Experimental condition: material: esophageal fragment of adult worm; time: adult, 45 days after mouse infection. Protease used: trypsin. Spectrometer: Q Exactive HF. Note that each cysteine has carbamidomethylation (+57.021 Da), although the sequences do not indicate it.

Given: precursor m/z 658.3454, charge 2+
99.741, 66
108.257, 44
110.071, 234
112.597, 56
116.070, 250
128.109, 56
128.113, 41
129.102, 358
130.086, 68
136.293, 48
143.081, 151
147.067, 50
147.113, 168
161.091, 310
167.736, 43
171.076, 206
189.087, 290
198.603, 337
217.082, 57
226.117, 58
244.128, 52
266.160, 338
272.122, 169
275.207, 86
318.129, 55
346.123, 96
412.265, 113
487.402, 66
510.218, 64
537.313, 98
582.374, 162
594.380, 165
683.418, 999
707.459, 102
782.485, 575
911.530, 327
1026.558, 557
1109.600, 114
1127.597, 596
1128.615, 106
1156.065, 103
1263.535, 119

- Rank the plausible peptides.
  STTDEVTGLHKK 99%

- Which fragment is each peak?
  683.418 y6, 1127.597 y10, 782.485 y7, 1026.558 y9, 129.102 y1-H2O, 266.160 internal-HK, 911.530 y8, 161.091 a2, 189.087 b2, 110.071 imm. H, 171.076 b2-H2O, 272.122 b3-H2O, 147.113 y1, 582.374 y5, 1109.600 y10-H2O, 412.265 y3, 346.123 internal-TDE, 275.207 y2, 130.086 y1-NH3, 217.082 internal-TD, 318.129 internal-TTD